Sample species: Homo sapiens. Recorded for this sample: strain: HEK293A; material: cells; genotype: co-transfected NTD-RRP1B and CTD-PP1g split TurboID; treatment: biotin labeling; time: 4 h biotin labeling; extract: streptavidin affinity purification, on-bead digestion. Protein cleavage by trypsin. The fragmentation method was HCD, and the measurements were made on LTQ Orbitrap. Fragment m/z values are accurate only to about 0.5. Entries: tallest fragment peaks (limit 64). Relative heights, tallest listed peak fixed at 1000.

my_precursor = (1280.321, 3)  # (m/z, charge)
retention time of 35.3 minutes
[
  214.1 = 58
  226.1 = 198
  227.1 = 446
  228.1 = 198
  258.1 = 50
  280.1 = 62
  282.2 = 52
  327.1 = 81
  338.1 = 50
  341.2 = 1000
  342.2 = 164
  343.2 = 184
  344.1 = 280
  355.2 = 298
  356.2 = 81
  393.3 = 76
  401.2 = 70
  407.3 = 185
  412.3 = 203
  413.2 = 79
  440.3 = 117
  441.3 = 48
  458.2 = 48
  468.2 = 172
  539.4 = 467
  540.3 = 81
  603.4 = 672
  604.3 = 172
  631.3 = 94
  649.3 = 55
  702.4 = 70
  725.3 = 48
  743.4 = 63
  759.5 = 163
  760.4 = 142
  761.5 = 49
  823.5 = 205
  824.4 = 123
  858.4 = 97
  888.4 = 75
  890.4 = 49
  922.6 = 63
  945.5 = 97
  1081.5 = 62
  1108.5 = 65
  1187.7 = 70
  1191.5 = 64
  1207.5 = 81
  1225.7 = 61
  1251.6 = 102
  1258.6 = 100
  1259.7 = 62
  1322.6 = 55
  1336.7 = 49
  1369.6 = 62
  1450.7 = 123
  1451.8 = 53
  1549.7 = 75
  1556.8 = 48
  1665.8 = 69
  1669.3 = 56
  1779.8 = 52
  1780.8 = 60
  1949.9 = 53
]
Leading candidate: ILNVPQELYEKGYVKDVDDGLQAAEEVGYPVM[Oxidation]IK, 0.90
Modifications: oxidation on M32; Molecular formula: C173H272N40O56S; Monoisotopic mass: 3837.9387 Da; Cleavages seen: 12 of 33; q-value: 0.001; Protein match: Acetyl-CoA carboxylase 1 (ACACA, Q13085)
Peak annotations: 341.2 = b3 | 603.4 = y5 | 227.1 = b2 | 823.5 = y7 | 412.3 = a4 or y7 2+ | 407.3 = y3 | 604.3 = y5 13C | 759.5 = b20 3+ | 1450.7 = y13 | 824.4 = y7 13C | 440.3 = b4 | 1251.6 = y11 | 945.5 = b16 2+ | 922.6 = y8 | 1322.6 = y12 | 1949.9 = y18 | 1451.8 = y13 13C | 890.4 = b8-NH3 | 441.3 = b4 13C